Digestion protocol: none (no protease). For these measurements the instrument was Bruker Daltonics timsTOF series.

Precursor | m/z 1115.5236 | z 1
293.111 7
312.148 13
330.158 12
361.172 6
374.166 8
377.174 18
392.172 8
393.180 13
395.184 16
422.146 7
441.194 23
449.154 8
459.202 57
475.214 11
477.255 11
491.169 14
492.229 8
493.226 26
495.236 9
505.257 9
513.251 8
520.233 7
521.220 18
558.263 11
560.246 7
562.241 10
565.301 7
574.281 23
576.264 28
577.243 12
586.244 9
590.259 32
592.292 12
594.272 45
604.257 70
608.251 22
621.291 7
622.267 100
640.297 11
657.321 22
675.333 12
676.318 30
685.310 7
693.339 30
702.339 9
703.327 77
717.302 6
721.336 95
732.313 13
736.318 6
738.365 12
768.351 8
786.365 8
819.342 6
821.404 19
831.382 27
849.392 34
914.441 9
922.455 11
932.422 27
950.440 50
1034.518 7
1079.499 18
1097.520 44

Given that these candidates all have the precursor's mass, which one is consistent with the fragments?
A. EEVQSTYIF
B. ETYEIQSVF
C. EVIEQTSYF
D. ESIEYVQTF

Option D: ESIEYVQTF. Counting the matched b and y ions gives 1 for A, 1 for B, 1 for C and 9 for D.

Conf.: 99%
Fragment matches:
b5+	622.267
b6+	721.336
b6-H2O+	703.327
b5-H2O+	604.257
b4+	459.202
b8+	950.440
a5+	594.272
p-H2O+	1097.520
b7+	849.392
a6+	693.339
b8-H2O+	932.422
b7-H2O+	831.382
int SIEY	493.226
b4-H2O+	441.194
y5+	657.321
a7+	821.404
y3-H2O+	377.174
y3+	395.184
b3+	330.158
y5-NH3+	640.297
a8+	922.455
int IEYV	505.257
y6-H2O+	768.351
int EYV	392.172
y6+	786.365
int EYV-H2O	374.166
int EY	293.111
int EYVQ	520.233